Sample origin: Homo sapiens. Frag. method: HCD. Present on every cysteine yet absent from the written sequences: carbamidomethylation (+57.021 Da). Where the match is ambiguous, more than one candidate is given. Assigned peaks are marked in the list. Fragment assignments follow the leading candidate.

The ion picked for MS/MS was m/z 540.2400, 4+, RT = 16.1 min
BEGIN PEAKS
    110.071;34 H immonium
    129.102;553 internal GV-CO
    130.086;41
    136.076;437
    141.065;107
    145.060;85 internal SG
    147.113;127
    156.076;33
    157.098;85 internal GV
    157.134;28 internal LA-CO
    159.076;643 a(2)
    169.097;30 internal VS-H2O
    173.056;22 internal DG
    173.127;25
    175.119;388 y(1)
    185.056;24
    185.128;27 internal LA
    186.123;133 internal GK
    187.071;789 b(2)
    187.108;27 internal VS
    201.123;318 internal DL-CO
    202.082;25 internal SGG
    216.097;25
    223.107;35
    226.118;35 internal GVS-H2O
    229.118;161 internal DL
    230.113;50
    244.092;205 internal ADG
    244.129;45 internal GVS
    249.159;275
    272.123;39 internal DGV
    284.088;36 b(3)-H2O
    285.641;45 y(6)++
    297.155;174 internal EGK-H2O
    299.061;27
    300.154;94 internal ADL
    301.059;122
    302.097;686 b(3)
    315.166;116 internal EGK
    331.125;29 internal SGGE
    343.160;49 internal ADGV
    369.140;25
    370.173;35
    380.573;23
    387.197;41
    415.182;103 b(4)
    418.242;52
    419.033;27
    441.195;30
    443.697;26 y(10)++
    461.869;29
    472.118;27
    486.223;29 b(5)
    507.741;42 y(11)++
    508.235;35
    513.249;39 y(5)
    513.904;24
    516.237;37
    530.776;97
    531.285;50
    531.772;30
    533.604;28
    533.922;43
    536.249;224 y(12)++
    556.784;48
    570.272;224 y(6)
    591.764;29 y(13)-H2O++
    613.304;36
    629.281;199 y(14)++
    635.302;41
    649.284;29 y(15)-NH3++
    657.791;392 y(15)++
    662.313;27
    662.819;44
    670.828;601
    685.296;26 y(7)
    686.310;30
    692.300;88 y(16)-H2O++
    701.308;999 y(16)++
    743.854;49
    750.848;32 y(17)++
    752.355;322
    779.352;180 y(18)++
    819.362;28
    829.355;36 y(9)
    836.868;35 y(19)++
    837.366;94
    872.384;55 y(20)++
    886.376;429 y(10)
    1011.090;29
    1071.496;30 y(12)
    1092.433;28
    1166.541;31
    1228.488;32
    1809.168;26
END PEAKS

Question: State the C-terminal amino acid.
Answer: R, that is, arginine.

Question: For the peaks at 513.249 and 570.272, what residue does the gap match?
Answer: Measured gap 57.023 versus residue mass 57.021: a match to glycine (G).

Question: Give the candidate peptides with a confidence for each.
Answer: DADLADGVSGGEGKGGSDGGGSHR
Conf.: 0.99

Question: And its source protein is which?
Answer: CD99 antigen (CD99, P14209), residues 92 to 115.